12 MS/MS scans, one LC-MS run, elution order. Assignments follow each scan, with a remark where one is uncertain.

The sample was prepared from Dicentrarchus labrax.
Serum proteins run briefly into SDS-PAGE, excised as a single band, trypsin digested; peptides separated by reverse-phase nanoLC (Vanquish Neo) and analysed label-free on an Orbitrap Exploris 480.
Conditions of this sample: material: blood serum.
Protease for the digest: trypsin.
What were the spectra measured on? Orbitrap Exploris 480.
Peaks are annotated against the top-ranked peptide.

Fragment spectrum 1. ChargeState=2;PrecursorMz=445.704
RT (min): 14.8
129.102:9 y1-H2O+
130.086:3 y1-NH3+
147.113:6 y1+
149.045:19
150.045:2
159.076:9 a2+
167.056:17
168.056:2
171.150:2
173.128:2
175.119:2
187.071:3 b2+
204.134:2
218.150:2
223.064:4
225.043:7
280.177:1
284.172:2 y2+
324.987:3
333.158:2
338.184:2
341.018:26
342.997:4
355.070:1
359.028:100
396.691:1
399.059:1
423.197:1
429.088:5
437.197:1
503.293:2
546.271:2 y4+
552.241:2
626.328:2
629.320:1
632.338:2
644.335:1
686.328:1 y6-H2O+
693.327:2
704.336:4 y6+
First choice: DAGTFDHK
Match confidence: very likely, 90%
Modifications: none
Cleavages seen: 4 of 7
Source protein: Parvalbumin (LOC127356073, A0A8C4DZQ1)
Order not shown by the fragments: D1-A2, G3-T4, F5-D6

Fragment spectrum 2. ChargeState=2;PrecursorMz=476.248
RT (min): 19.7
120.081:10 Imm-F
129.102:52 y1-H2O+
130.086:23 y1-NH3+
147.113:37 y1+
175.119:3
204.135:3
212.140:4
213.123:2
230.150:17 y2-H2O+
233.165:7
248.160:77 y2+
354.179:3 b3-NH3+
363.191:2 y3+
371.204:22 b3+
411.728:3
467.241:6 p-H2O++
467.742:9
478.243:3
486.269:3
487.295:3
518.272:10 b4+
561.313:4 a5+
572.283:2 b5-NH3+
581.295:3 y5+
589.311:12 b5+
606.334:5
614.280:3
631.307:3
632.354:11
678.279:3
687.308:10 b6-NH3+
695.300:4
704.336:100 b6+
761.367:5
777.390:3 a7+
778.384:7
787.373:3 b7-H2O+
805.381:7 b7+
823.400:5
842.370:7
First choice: RVDFADTK
Match confidence: near certain, 99%
Modifications: none
Cleavages seen: 5 of 7
Source protein: Serpin peptidase inhibitor, clade A (alpha-1 antiproteinase, antitrypsin), member 10b (serpina10b, A0A8C4EM21)
Order not shown by the fragments: R1-D3

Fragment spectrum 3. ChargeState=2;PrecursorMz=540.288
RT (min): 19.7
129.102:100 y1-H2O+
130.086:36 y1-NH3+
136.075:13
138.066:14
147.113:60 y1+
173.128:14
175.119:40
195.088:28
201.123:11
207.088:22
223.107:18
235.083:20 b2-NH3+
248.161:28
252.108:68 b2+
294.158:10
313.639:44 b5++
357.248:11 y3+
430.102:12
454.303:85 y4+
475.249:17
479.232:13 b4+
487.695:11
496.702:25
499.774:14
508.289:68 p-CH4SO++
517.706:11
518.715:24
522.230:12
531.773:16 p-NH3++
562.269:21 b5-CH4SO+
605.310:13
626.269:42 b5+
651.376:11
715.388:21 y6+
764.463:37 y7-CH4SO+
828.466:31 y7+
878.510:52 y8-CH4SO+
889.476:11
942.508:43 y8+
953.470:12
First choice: HNLNM(+15.99)PPLK
Match confidence: near certain, 99%
Modifications: oxidation on M5
Cleavages seen: 7 of 8
Source protein: Vitellogenin domain-containing protein (pum2, A0A8C4GTF6)
Order not shown by the fragments: P7-L8

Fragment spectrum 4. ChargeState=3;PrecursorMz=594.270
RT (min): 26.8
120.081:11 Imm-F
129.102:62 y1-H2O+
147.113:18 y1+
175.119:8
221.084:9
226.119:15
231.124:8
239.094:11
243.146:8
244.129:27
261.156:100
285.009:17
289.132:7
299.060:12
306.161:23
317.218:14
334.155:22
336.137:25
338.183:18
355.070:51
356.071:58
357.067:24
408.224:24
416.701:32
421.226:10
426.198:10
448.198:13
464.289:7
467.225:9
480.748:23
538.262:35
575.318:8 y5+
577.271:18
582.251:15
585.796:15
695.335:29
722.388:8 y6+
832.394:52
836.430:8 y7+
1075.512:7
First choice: ANAHC(+57.02)MLM(+15.99)NFGDQKK
Match confidence: toss-up, 60%
Other candidates: ANAHC(+57.02)M(+15.99)LMNFGDQKK, long shot, 30%
Too few site-determining ions to place the modification firmly.

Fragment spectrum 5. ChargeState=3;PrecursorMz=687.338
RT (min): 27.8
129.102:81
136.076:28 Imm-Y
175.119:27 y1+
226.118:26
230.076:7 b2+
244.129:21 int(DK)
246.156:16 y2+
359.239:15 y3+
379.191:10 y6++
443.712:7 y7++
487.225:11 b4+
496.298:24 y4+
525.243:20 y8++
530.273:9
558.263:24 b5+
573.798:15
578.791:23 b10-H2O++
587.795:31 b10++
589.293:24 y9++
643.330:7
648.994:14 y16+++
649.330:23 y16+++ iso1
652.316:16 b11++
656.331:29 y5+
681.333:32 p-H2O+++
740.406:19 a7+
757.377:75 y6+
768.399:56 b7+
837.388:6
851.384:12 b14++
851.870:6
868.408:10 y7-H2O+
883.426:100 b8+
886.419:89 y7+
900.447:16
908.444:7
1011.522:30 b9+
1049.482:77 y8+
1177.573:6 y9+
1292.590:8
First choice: DNTRAPIDKYETC(+57.02)HLAR
Match confidence: near certain, 99%
Modifications: carbamidomethylation on C13
Cleavages seen: 14 of 16
Order not shown by the fragments: T3-R4, P6-I7

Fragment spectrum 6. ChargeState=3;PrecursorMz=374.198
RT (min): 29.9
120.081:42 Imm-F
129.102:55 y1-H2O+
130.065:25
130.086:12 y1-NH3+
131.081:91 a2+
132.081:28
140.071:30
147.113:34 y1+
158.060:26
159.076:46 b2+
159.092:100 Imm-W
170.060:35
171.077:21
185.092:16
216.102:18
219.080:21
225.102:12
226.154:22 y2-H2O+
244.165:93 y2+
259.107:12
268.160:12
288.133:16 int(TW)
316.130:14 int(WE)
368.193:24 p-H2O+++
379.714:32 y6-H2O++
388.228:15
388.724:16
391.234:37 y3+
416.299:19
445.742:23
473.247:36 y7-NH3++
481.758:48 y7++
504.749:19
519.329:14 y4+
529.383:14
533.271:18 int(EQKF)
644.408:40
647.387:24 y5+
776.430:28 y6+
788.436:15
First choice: GTWEQKFPK
Match confidence: near certain, 99%
Modifications: none
Cleavages seen: 7 of 8
Source protein: Serpin peptidase inhibitor, clade D (heparin cofactor), member 1 (serpind1, A0A8C4F9N2)
Order not shown by the fragments: G1-T2

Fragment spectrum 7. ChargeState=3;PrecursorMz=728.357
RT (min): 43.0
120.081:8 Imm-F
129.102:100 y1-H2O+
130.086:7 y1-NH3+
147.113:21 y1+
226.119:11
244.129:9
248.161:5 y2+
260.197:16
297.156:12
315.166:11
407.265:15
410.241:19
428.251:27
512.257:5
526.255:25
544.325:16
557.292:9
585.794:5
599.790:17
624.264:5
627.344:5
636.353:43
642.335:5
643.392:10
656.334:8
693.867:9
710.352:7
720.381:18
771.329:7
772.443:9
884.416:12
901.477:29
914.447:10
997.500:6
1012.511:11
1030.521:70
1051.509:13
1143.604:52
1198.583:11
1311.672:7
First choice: KAEGNFEADMNNRPLTFTK
Match confidence: toss-up, 60%

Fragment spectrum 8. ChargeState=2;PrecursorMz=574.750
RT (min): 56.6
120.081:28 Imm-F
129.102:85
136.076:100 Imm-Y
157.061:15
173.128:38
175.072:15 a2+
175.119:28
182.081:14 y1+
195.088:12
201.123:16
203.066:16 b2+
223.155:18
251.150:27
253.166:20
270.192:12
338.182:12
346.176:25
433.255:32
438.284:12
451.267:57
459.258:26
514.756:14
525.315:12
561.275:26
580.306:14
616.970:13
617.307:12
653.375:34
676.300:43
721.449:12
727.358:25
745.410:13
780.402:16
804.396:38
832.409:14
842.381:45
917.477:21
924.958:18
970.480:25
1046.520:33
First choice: SDFDKLTC(+57.02)Y
Match confidence: very likely, 90%
Modifications: carbamidomethylation on C8
Cleavages seen: 2 of 8
Source protein: Pentraxin family member (LOC127373085, A0A8C4HUZ1)
Order not shown by the fragments: S1-D2, F3-C8

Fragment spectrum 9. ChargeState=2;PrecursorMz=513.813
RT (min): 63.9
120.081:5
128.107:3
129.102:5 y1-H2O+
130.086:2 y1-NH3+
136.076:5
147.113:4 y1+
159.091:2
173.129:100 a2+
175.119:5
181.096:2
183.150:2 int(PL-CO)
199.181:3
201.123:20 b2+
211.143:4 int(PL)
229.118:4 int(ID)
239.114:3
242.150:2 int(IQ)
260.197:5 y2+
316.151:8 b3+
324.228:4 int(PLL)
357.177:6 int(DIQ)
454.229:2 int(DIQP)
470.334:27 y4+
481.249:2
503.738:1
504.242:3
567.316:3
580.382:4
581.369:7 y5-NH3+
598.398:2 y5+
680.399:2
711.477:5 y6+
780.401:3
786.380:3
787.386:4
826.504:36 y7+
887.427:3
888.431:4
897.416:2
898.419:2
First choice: SIDIQPLLK
Match confidence: near certain, 99%
Modifications: none
Cleavages seen: 6 of 8
Source protein: Vitellogenin domain-containing protein (pum2, A0A8C4GTF6)
Order not shown by the fragments: S1-I2, P6-L7

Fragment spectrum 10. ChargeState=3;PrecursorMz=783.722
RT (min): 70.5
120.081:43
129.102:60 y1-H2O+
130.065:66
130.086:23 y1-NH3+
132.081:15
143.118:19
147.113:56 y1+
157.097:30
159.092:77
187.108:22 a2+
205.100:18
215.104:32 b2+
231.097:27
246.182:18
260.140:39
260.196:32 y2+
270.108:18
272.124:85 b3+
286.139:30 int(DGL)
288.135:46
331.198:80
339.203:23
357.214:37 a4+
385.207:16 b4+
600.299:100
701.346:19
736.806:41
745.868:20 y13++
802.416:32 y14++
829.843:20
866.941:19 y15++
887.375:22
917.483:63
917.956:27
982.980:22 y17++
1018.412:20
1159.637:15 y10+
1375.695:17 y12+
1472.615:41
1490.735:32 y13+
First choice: VDGLMTEIDDTDDNNTKLVLK
Match confidence: near certain, 99%
Modifications: none
Cleavages seen: 10 of 20
Source protein: B30.2/SPRY domain-containing protein (si:ch211-14a17.10, A0A8P4GA14)
Order not shown by the fragments: V1-D2, M5-T6, D10-T11, D12-V19

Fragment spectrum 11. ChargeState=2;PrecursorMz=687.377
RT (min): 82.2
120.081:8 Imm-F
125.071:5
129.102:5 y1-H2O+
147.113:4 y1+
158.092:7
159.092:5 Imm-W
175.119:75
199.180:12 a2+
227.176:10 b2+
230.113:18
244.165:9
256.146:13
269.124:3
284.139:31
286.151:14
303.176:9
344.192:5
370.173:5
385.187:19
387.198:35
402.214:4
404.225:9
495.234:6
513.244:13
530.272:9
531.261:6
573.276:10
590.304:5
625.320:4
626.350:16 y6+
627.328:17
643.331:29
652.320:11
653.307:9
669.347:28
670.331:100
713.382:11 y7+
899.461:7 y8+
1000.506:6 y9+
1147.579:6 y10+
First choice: LLFTWSPPEGVK
Match confidence: very likely, 90%
Modifications: none
Cleavages seen: 6 of 11
Source protein: Cystatin LXN-type domain-containing protein (lxn, A0A8C4DFK9)
Order not shown by the fragments: P7-V11

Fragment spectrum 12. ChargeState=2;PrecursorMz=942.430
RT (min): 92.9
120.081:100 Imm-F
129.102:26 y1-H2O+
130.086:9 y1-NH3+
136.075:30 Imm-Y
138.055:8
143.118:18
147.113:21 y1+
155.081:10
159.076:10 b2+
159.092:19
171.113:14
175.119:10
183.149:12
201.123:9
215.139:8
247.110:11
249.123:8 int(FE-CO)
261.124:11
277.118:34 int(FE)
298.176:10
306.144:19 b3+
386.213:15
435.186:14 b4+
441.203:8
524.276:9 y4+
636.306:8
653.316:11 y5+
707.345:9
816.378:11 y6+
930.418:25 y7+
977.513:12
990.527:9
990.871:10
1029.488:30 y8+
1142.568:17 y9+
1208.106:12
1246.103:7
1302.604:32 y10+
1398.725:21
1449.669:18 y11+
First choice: SAFEFC(+57.02)IVNYEDYVK
Match confidence: near certain, 99%
Modifications: carbamidomethylation on C6
Cleavages seen: 11 of 14
Source protein: EGF-like domain-containing protein (LOC127374539, A0A8C4H5Z3)
Order not shown by the fragments: S1-A2, D12-V14